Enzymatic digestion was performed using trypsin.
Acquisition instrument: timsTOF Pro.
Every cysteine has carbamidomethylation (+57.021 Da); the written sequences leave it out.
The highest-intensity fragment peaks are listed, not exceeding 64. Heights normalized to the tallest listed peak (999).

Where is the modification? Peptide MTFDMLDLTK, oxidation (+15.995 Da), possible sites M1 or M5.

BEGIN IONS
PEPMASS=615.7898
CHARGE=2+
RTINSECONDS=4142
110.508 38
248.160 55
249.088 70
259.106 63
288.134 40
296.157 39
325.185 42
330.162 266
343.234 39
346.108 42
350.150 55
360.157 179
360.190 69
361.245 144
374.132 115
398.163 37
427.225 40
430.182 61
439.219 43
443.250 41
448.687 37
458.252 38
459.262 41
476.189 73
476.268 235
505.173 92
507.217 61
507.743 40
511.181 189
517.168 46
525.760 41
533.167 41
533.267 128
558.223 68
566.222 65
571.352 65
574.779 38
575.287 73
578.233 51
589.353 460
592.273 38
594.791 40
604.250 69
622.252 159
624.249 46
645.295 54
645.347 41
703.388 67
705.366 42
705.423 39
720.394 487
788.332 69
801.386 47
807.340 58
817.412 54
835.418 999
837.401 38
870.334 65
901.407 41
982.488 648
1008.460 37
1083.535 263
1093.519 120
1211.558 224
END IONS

Localization to M1 is in line with y6 at 720.394, y7 at 835.418 and y8 at 982.488; localization to M5 is not. Site: M1. Peptide: M[Oxidation]TFDMLDLTK.

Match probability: 0.99
Explained peaks:
248.16,y2
361.25,y3
476.27,y4
589.35,y5
720.39,y6
835.42,y7
982.49,y8
1083.54,y9
249.09,b2
511.18,b4
870.33,b7
343.23,y3-18
817.41,y7-18
533.27,y9-18^2+
330.16,DLT internal
360.16,DML internal
443.25,LDLT internal